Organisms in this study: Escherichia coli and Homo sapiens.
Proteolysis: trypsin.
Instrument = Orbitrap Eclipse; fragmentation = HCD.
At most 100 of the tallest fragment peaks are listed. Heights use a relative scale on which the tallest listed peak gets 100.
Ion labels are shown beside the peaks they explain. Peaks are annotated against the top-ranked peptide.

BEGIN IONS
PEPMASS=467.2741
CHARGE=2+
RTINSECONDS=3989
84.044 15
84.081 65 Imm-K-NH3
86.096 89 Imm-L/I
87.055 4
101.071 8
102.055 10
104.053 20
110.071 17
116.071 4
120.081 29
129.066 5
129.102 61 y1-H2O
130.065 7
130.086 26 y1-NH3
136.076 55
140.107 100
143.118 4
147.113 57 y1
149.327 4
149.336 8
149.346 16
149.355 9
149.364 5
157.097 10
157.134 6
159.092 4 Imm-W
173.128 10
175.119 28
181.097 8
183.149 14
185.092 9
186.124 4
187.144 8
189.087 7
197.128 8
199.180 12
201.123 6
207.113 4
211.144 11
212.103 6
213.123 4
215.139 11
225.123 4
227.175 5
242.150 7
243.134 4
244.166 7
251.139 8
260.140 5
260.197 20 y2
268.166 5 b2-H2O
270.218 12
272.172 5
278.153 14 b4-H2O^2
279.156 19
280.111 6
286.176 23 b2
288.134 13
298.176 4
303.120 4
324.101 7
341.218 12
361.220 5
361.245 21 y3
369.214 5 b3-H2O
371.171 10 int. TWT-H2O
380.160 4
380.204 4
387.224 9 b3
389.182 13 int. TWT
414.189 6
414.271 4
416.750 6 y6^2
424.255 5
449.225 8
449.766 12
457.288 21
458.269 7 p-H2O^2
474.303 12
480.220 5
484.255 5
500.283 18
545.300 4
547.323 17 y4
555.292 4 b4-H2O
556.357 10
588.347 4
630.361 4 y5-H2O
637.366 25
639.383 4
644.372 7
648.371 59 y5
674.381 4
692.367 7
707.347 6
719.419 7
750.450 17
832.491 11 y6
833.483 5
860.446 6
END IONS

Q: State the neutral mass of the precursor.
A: It comes to 932.534 Da, via (m/z − 1.00728) × 2.

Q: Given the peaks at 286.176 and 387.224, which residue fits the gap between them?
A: The interval measures 101.048 and matches threonine (T), residue mass 101.048.

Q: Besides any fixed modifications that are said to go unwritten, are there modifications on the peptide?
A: Yes. Mods: propionylation on K2.

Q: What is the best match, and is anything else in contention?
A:
  TK[Propionyl]TWTLK - 0.90

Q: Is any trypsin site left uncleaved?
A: No, none.